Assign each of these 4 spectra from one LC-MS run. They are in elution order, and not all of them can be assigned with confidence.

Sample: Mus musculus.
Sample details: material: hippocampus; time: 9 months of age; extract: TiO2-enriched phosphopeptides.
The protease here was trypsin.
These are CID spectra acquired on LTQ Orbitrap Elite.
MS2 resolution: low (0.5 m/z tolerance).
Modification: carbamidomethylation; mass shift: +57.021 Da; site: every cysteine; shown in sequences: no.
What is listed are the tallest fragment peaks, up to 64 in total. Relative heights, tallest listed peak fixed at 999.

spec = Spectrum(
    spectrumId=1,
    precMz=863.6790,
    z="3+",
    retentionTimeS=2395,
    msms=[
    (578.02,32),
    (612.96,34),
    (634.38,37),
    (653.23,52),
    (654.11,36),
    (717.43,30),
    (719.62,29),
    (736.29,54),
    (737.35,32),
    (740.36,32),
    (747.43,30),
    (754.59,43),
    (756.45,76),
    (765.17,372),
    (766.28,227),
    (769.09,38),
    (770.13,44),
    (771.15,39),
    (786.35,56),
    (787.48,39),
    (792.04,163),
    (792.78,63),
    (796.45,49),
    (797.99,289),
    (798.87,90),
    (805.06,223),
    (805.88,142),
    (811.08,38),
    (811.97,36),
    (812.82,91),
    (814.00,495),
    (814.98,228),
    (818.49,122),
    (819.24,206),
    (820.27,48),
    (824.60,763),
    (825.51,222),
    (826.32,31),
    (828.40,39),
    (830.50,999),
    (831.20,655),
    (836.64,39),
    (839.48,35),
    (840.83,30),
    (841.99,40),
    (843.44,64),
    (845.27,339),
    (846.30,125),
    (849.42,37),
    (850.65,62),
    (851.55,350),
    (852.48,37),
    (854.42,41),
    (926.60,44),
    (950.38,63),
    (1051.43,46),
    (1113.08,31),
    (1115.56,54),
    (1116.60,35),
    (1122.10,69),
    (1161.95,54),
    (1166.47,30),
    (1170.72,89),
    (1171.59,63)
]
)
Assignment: KNDGVKES[+79.9663]SES[+79.9663]TNTTIEDEDTK as its M+2 isotope (prob. 25%) / KNDGVKESS[+79.9663]ES[+79.9663]TNTTIEDEDTK as its M+2 isotope (prob. 15%) / KNDGVKES[+79.9663]SEST[+79.9663]NTTIEDEDTK as its M+2 isotope (prob. 10%) / KNDGVKES[+79.9663]S[+79.9663]ESTNTTIEDEDTK as its M+2 isotope (prob. 10%)
Positional isomers that this scan does not fully resolve.
Peak identities, assuming the first: 736.29 y6, 737.35 y6 isotope, 819.24 b14++, 830.50 p-H3PO4+++, 849.42 y7, 950.38 y8, 1051.43 y9, 1170.72 b20++

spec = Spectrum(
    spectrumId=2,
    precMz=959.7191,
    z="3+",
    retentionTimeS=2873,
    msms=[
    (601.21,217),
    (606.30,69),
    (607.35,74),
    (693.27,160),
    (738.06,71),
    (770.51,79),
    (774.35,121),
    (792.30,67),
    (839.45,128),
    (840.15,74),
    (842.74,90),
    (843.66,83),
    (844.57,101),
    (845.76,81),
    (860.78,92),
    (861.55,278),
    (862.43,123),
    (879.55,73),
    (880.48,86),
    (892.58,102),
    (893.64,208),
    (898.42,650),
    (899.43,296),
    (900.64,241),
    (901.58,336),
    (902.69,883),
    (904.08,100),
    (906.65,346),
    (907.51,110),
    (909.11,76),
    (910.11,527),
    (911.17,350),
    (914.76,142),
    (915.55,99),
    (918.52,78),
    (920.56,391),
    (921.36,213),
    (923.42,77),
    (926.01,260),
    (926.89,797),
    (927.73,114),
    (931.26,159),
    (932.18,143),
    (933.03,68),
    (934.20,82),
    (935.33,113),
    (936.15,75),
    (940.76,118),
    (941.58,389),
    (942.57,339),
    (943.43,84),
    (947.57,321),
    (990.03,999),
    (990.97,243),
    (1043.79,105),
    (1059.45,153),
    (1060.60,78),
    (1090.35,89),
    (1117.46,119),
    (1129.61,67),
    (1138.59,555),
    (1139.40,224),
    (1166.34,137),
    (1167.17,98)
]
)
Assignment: EAAEAEPAEPSS[+79.9663]PAAEAEGAS[+79.9663]ASSTSSPK as its M+1 isotope (prob. 30%) / EAAEAEPAEPSS[+79.9663]PAAEAEGASASSTSS[+79.9663]PK as its M+1 isotope (prob. 20%) / EAAEAEPAEPS[+79.9663]SPAAEAEGAS[+79.9663]ASSTSSPK as its M+1 isotope (prob. 10%) / EAAEAEPAEPS[+79.9663]SPAAEAEGASASSTSS[+79.9663]PK as its M+1 isotope (prob. 5%)
Positional isomers that this scan does not fully resolve.
Peak identities, assuming the first: 601.21 b6, 606.30 y6, 693.27 y7, 926.89 p-H3PO4+++, 931.26 y9, 941.58 y19++, 990.03 y20++, 1059.45 y11, 1060.60 y11 isotope, 1090.35 y22++ or y12-H3PO4, 1129.61 y23-H2O++, 1138.59 y23++

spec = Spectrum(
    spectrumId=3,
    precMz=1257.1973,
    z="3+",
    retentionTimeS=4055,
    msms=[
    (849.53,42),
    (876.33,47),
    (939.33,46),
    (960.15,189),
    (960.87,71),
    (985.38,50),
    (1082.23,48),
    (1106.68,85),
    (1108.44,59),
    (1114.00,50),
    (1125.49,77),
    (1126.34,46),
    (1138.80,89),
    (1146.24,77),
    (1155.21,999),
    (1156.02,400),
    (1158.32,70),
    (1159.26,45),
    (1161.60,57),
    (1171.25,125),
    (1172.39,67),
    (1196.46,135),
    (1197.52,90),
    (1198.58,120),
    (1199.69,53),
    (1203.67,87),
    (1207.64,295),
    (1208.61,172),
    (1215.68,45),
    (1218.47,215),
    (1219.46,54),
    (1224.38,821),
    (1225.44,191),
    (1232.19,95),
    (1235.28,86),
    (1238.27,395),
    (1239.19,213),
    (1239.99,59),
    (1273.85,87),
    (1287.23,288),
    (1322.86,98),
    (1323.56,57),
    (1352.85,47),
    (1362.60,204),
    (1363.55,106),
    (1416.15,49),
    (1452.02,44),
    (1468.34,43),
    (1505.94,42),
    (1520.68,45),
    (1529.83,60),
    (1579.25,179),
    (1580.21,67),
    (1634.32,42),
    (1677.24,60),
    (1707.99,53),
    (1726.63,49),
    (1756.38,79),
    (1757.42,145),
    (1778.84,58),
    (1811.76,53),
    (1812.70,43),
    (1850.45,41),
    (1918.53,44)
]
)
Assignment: CPPEEPASAWAPS[+79.9663]PPPVPAPSSKEEEEEEEEGDK as its M+1 isotope (prob. 90%)
Formula: C158H235N38O65PS
Theoretical neutral mass: 3767.5710 Da
Peak identities: 939.33 b9, 960.15 y17++, 960.87 b19-H3PO4++, 1106.68 y20++, 1125.49 b10, 1126.34 b10 isotope, 1138.80 y32-H3PO4+++ or y31+++, 1155.21 y21++, 1171.25 y32+++ or y33-H3PO4+++, 1196.46 b11, 1197.52 b11 isotope, 1203.67 y33+++, 1224.38 p-H3PO4+++, 1238.27 y23-H3PO4++ or y22++, 1273.85 y24-H3PO4++ or b24++, 1287.23 y23++, 1322.86 y24++, 1362.60 b13-H3PO4, 1363.55 b13-H3PO4 isotope, 1529.83 y29-H3PO4++, 1811.76 b33++

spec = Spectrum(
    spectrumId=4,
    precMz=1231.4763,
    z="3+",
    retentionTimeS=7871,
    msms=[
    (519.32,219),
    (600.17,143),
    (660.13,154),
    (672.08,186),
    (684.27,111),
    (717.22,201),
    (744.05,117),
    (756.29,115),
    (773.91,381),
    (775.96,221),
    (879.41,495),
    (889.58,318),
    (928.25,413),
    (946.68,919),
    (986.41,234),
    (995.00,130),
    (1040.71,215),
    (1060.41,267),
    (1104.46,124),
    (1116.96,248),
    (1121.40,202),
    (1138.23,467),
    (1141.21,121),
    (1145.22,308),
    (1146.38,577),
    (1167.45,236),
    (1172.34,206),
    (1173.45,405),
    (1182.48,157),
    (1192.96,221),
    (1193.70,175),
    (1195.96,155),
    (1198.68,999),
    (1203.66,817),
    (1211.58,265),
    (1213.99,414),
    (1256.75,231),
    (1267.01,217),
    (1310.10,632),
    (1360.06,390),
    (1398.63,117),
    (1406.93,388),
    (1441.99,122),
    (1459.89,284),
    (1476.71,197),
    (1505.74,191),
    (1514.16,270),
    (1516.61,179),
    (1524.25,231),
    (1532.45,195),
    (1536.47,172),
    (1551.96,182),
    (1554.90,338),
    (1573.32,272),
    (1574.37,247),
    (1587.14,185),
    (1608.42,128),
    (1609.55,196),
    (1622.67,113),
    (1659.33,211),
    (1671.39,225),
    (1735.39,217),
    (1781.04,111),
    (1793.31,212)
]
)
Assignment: MES[+79.9663]EAGADDSAEEGDLLDDDDNEDRGDDQLELK as its M+1 isotope (prob. 80%) / MES[+79.9663]EAGADDSAEEGDLLDDDDN[+0.9840]EDRGDDQLELK (prob. 5%)
The extra dalton could be deamidation or an isotope peak.
Peak identities, assuming the first: 756.29 b7, 773.91 y13++, 946.68 y16++, 986.41 b9, 1116.96 y19++, 1198.68 p-H3PO4+++, 1203.66 b23-H3PO4++, 1310.10 b24++ or y23++, 1476.71 b15-H3PO4, 1781.04 y32++